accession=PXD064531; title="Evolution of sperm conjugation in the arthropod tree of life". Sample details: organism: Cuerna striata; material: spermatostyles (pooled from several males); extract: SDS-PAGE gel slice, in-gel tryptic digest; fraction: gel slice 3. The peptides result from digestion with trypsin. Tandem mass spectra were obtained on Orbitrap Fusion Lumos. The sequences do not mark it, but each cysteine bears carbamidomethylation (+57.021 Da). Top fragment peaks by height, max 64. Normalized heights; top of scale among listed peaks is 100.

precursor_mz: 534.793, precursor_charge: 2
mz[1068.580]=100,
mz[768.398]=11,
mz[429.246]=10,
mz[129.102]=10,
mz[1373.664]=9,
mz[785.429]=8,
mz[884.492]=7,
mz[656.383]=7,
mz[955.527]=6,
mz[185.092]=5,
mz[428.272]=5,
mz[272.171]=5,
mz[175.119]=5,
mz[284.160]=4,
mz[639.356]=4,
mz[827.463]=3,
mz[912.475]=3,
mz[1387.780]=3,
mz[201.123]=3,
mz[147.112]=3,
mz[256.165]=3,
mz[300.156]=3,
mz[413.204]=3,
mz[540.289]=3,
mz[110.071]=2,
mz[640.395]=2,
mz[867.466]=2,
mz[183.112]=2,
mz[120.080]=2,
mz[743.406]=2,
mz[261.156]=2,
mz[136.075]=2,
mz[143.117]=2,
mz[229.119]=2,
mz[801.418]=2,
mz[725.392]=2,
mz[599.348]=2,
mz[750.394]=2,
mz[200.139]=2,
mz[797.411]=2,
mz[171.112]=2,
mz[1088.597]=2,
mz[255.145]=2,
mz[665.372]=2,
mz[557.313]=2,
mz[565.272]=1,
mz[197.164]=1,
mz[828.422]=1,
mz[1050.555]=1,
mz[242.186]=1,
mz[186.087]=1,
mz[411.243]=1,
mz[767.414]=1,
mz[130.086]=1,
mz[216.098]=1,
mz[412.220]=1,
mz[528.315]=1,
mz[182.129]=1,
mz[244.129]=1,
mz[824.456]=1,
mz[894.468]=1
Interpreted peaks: p (1068.58); y6-NH3 (768.40); y6 (785.43); y7 (884.49); y5 (656.38); y8 (955.53); b2 (185.09); y3 (428.27); y2 (272.17); y1 (175.12); b3 (284.16); y5-NH3 (639.36); a3 (256.17); int. AVE (300.16); b4 (413.20); y4-NH3 (540.29); y7-NH3 (867.47); b7 (797.41); y2-NH3 (255.15); y4 (557.31); y3-NH3 (411.24); y6-H2O (767.41); b8 (894.47)
First choice: [+42.0106]-AAVEVERPR - 99%
Mods: acetylation on the N-terminus
Theoretical neutral mass: 1067.5724 Da
Bond coverage: 8 of 8
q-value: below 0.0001
Source protein: Septin-type G domain-containing protein (g.38127, A0A1B6F6T0)
Position in protein: 2-10
Stretches of unproven order: none
Likely co-fragmented peptide: KIDIAVPANK (2+), giving y1 (147.11); b2 (242.19); y2 (261.16); y4 (429.25); y5 (528.32); y6 (599.35); y8 (827.46)